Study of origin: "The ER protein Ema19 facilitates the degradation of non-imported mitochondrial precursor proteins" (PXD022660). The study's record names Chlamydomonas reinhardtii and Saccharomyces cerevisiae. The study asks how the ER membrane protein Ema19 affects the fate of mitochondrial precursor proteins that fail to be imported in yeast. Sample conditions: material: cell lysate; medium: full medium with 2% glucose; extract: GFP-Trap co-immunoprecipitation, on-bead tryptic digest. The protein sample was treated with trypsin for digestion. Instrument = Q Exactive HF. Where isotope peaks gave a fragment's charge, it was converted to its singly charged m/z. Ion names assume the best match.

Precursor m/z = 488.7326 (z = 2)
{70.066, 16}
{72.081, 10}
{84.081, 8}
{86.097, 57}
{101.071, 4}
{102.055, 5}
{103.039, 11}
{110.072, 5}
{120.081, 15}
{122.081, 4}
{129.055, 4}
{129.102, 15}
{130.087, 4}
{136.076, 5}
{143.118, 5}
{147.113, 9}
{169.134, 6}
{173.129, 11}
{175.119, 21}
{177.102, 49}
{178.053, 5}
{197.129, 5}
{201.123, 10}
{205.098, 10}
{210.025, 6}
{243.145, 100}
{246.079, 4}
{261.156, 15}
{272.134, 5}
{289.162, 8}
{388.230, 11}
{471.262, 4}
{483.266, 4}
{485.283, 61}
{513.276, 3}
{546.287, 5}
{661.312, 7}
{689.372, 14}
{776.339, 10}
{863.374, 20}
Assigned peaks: imm. L/I 86.097, imm. E 102.055, a(2) 173.129, y(1) 175.119, b(2) 201.123, y(4) 546.287, y(5) 661.312, y(6) 776.339, y(7) 863.374
Top hit: ISDDELER, 99%
Theoretical neutral mass: 975.4509 Da
Precursor mass error: -0.3 ppm
From protein: DNA-directed RNA polymerase II subunit RPB4 (RPB4, P20433)
Protein's organism: Saccharomyces cerevisiae
Order taken from the database: E5-E7